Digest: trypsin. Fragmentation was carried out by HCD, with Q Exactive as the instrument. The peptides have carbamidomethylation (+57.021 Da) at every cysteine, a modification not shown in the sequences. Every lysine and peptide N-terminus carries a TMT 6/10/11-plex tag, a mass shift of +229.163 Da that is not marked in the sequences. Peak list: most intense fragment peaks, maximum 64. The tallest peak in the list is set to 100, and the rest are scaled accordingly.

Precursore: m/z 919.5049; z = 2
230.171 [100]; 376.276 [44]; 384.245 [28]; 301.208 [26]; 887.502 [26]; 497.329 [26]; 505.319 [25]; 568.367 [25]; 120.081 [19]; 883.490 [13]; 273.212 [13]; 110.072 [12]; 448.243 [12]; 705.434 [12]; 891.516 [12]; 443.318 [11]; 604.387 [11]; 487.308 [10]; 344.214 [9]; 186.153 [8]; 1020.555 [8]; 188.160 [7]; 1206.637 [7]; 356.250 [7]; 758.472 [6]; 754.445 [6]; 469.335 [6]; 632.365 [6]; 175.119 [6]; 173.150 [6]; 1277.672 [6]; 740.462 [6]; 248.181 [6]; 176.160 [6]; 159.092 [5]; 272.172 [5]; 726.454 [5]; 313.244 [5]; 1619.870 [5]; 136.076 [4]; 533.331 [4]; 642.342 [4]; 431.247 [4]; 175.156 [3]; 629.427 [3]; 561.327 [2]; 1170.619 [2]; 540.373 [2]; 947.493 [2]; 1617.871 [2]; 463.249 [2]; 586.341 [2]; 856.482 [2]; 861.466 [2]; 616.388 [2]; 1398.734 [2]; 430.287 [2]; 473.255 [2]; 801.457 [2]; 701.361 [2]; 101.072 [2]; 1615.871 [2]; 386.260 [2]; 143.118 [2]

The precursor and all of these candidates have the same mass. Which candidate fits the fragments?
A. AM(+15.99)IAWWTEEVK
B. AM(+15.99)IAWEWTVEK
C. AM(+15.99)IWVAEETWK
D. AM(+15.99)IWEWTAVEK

B. Matched b and y fragment ions: 9 for A, 13 for B, 5 for C and 7 for D.

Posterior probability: 0.99
Fragment assignments:
* 376.28 = y1+ +K
* 505.32 = y2+ +E
* 604.39 = y3+ +V
* 705.43 = y4+ +T
* 891.52 = y5+ +W
* 1020.56 = y6+ +E
* 1206.64 = y7+ +W
* 1277.67 = y8+ +A
* 301.21 = b1+ +A
* 448.24 = b2+ +M(+15.99)
* 561.33 = b3+ +I
* 632.37 = b4+ +A
* 947.49 = b6+ +WE
* 487.31 = y2-H2O+
* 384.25 = b2-CH4SO+
* 497.33 = b3-CH4SO+
* 568.37 = b4-CH4SO+
* 754.45 = b5-CH4SO+
* 883.49 = b6-CH4SO+
* 1170.62 = b8-CH4SO+
* 1398.73 = b10-CH4SO+
* 273.21 = a1+
* 533.33 = a3+
* 887.50 = p-CH4SO++
* 159.09 = imm. W
* 230.17 = cleaved tag